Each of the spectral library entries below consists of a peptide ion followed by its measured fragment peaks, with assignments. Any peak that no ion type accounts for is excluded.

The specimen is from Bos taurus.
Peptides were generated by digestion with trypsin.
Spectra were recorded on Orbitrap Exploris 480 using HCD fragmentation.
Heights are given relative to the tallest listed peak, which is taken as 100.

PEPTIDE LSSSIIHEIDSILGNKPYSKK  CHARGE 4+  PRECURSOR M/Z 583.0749
mz 110.071 intens 23 "immonium H"
mz 129.102 intens 100 "y1-H2O+"
mz 130.086 intens 33 "y1-NH3+"
mz 136.076 intens 56 "immonium Y"
mz 147.076 intens 8 "int SS-CO"
mz 147.113 intens 51 "y1+"
mz 173.128 intens 46 "a2+"
mz 175.071 intens 7 "int SS"
mz 183.113 intens 16 "b2-H2O+"
mz 201.123 intens 37 "b2+"
mz 216.134 intens 9 "int SK"
mz 267.109 intens 8 "int HE"
mz 270.145 intens 11 "b3-H2O+"
mz 275.208 intens 7 "y2+"
mz 288.155 intens 9 "b3+"
mz 357.177 intens 16 "b4-H2O+"
mz 375.187 intens 8 "b4+"
mz 380.192 intens 8 "int IHE"
mz 461.260 intens 7 "y8++"
mz 461.761 intens 8 "y8++ 13C"
mz 476.249 intens 10 "int KPYS"
mz 495.222 intens 11 "int HEID"
mz 517.805 intens 15 "y9++"
mz 576.982 intens 14 "y15+++"
mz 604.344 intens 9 "y5-H2O+"
mz 614.675 intens 7 "y16+++"
mz 615.011 intens 15 "y16+++ 13C"
mz 622.357 intens 40 "y5+"
mz 681.385 intens 7 "y18+++"
mz 710.389 intens 11 "y19+++"
mz 710.726 intens 26 "y19+++ 13C"
mz 733.399 intens 8 "b14++"
mz 739.403 intens 16 "y20+++"
mz 796.440 intens 13 "y14++"
mz 856.458 intens 8 "y15-NH3++"
mz 864.491 intens 9 "y7+"
mz 864.968 intens 29 "y15++"
mz 865.470 intens 36 "y15++ 13C"
mz 921.515 intens 66 "y8+"
mz 1034.602 intens 29 "y9+"
mz 1164.590 intens 10 "b11-H2O+"
mz 1182.604 intens 8 "b11+"
ID confidence: 99%

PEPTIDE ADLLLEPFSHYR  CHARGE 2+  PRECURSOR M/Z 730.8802
mz 110.071 intens 14 "immonium H"
mz 120.081 intens 41 "immonium F"
mz 136.076 intens 85 "immonium Y"
mz 158.092 intens 4 "y1-NH3+"
mz 159.077 intens 6 "a2+"
mz 175.119 intens 19 "y1+"
mz 187.071 intens 8 "b2+"
mz 199.180 intens 14 "int LL-CO"
mz 201.123 intens 19 "int DL-CO"
mz 215.139 intens 6 "int LE-CO"
mz 227.175 intens 13 "int LL"
mz 229.118 intens 20 "int DL"
mz 243.134 intens 26 "int LE"
mz 245.128 intens 5 "int PF"
mz 272.160 intens 6 "a3+"
mz 300.155 intens 55 "b3+"
mz 342.202 intens 7 "int DLL"
mz 372.165 intens 11 "int FSH"
mz 385.244 intens 7 "a4+"
mz 403.701 intens 8 "y6++"
mz 413.239 intens 17 "b4+"
mz 459.217 intens 6 "y7-H2O++"
mz 562.272 intens 5 "y4+"
mz 709.343 intens 4 "y5+"
mz 789.368 intens 9 "y6-NH3+"
mz 806.395 intens 100 "y6+"
mz 917.428 intens 8 "y7-H2O+"
mz 935.437 intens 51 "y7+"
mz 1031.498 intens 4 "y8-NH3+"
mz 1048.521 intens 57 "y8+"
mz 1161.605 intens 14 "y9+"
ID confidence: 99%

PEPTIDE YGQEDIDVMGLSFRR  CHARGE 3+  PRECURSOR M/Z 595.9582
mz 112.087 intens 3 "immonium R-NH3"
mz 120.081 intens 11 "immonium F"
mz 136.076 intens 100 "immonium Y"
mz 175.119 intens 13 "y1+"
mz 186.087 intens 5 "int GQ"
mz 193.097 intens 6 "a2+"
mz 201.123 intens 6 "int LS"
mz 221.092 intens 7 "b2+"
mz 229.118 intens 4 "int DI"
mz 245.077 intens 2 "int ED"
mz 344.145 intens 6 "int DID"
mz 349.150 intens 3 "b3+"
mz 368.217 intens 2 "y6++"
mz 430.156 intens 2 "int GQED"
mz 433.737 intens 6 "y7++"
mz 473.187 intens 2 "int EDID"
mz 483.271 intens 36 "y8++"
mz 532.271 intens 2 "y9-NH3++"
mz 540.785 intens 22 "y9++"
mz 548.294 intens 3 "y4-NH3+"
mz 590.282 intens 3 "precursor-NH3+++"
mz 654.840 intens 24 "y11++"
mz 710.358 intens 7 "y12-H2O++"
mz 719.364 intens 31 "y12++"
mz 735.428 intens 3 "y6+"
mz 774.386 intens 4 "y13-H2O++"
mz 774.879 intens 8 "y13-NH3++"
mz 783.391 intens 9 "y13++"
mz 802.892 intens 3 "y14-H2O++"
mz 803.388 intens 8 "y14-NH3++"
mz 811.901 intens 50 "y14++"
mz 849.439 intens 8 "y7-NH3+"
mz 866.463 intens 3 "y7+"
mz 948.507 intens 3 "y8-NH3+"
mz 965.534 intens 3 "y8+"
mz 1063.538 intens 5 "y9-NH3+"
mz 1080.564 intens 2 "y9+"
ID confidence: 99%

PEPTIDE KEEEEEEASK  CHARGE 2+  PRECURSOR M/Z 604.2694
mz 129.102 intens 100 "y1-H2O+"
mz 130.086 intens 16 "y1-NH3+"
mz 147.113 intens 25 "y1+"
mz 216.134 intens 7 "y2-H2O+"
mz 230.150 intens 3 "a2+"
mz 234.145 intens 23 "y2+"
mz 240.134 intens 15 "b2-H2O+"
mz 241.118 intens 4 "b2-NH3+"
mz 258.145 intens 9 "b2+"
mz 270.109 intens 4 "int EAS-H2O"
mz 287.171 intens 3 "y3-H2O+"
mz 288.119 intens 3 "int EAS"
mz 305.182 intens 15 "y3+"
mz 330.130 intens 3 "int EEA"
mz 369.177 intens 3 "b3-H2O+"
mz 370.124 intens 4 "int EEE-H2O"
mz 387.189 intens 4 "b3+"
mz 388.135 intens 6 "int EEE"
mz 416.214 intens 4 "y4-H2O+"
mz 434.223 intens 7 "y4+"
mz 517.179 intens 4 "int EEEE"
mz 563.267 intens 6 "y5+"
mz 595.263 intens 3 "precursor-H2O++"
mz 595.756 intens 16 "precursor-NH3++"
mz 645.274 intens 3 "b5+"
mz 692.309 intens 9 "y6+"
mz 774.315 intens 3 "b6+"
mz 821.354 intens 7 "y7+"
mz 886.335 intens 3 "b7-NH3+"
mz 903.359 intens 7 "b7+"
mz 932.386 intens 6 "y8-H2O+"
mz 950.394 intens 24 "y8+"
mz 974.392 intens 7 "b8+"
mz 1043.422 intens 3 "b9-H2O+"
mz 1061.426 intens 13 "b9+"
mz 1079.437 intens 30 "y9+"
ID confidence: 99%